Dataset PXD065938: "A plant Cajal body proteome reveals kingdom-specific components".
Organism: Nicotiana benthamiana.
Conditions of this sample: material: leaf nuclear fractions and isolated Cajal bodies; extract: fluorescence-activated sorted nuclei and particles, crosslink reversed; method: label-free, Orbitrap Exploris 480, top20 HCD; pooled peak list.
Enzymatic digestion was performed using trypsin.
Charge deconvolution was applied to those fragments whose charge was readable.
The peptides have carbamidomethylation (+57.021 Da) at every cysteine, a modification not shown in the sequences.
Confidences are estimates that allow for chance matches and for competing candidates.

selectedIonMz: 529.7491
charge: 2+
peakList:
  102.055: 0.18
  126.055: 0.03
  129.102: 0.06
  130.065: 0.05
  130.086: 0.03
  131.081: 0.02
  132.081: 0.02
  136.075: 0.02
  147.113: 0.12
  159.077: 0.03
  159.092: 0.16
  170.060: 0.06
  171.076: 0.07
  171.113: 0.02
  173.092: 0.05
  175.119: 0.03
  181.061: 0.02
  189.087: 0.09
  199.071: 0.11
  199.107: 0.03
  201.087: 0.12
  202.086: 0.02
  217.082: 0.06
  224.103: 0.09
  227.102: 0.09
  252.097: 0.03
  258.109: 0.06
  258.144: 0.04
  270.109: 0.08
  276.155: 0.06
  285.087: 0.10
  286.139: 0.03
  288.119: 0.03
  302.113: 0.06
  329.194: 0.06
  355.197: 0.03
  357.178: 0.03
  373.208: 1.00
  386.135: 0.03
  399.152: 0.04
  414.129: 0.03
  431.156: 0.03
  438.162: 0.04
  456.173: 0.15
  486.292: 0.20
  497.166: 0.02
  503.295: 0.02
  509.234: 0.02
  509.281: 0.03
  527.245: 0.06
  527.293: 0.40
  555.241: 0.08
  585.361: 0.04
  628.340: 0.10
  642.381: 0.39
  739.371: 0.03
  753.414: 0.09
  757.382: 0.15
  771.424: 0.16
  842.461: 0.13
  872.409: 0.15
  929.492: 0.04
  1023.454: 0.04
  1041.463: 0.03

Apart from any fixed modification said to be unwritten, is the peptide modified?
Nope.

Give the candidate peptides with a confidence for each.
WDETPTPGR - almost certain

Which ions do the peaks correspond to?
- y1, 175.119
- y3, 329.194
- y5, 527.293
- y6, 628.340
- y7, 757.382
- y8, 872.409
- b2, 302.113
- b3, 431.156
- y5-H2O, 509.281
- y7-H2O, 739.371
- E immonium, 102.055
- W immonium, 159.092

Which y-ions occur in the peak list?
y1, y3, y5, y6, y7 and y8.

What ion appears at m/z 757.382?
m/z 757.382 corresponds to y7, i.e. the last 7 residues (ETPTPGR), charge 1+.

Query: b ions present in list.
b2 and b3.